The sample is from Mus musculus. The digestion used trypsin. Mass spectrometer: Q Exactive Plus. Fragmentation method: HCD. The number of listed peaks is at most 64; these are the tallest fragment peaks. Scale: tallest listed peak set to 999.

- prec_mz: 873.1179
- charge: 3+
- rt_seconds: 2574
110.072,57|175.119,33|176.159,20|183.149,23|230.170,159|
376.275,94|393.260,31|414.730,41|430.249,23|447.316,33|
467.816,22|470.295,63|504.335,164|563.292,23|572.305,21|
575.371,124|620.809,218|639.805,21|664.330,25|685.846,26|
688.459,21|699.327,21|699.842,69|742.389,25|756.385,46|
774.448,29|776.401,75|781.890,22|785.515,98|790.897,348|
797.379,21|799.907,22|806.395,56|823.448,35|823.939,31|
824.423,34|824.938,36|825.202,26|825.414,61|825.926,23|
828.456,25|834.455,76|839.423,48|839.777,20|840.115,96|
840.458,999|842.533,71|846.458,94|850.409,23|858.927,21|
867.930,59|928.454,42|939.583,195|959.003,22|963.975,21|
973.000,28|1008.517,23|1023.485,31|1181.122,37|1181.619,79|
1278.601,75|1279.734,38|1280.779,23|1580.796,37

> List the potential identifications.
(tmt)-AENQRPAEDSALS(ph)PGPLAGAK(tmt)
Estimated confidence: 0.99

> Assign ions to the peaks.
376.275,y1
447.316,y2
504.335,y3
575.371,y4
688.459,y5
785.515,y6
393.260,y6^2
842.533,y7
939.583,y8
470.295,y8^2
430.249,b2
828.456,b5
414.730,b5^2
563.292,b8^2
620.809,b9^2
664.330,b10^2
699.842,b11^2
756.385,b12^2
1279.734,y12-98
846.458,y16-98^2
1580.796,b13-98
790.897,b13-98^2
839.423,b14-98^2
867.930,b15-98^2
973.000,b17-98^2
1008.517,b18-98^2
840.458,precursor-98^3
230.170,whole tag

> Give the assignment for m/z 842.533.
m/z 842.533 is assigned as y7, that is, the last 7 residues (GPLAGAK), charge 1+.